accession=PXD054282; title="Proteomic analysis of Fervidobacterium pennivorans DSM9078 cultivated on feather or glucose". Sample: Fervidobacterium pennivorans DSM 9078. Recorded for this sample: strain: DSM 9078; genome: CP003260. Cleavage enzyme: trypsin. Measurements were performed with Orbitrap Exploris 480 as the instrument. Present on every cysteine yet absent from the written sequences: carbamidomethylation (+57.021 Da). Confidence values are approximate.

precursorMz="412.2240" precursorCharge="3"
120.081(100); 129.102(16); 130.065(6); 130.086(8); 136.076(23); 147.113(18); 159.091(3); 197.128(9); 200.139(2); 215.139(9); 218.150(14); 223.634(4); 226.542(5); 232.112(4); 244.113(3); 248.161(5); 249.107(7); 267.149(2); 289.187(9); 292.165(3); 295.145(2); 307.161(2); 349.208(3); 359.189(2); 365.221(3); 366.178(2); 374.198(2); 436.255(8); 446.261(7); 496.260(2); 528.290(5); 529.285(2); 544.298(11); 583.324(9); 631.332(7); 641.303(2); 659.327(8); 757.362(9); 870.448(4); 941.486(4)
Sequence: FGERWVEIAK
Confidence in the match: 90%
Modifications: none | Molecular formula: C58H87N15O15 | Monoisotopic mass: 1233.6506 Da | Precursor error: -0.4 ppm | Intensity explained: 50% | Bonds covered: 3 of 9 | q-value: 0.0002 | From protein: Serine-pyruvate aminotransferase/archaeal aspartate aminotransferase (Ferpe_0342, H9UAE0) | Stretches of unproven order: G2-I8
Peak annotations: {"immonium F": 120.081, "y1-H2O": 129.102, "y1-NH3": 130.086, "y1": 147.113, "immonium W": 159.091, "y2-H2O": 200.139, "y2": 218.150, "y9++": 544.298}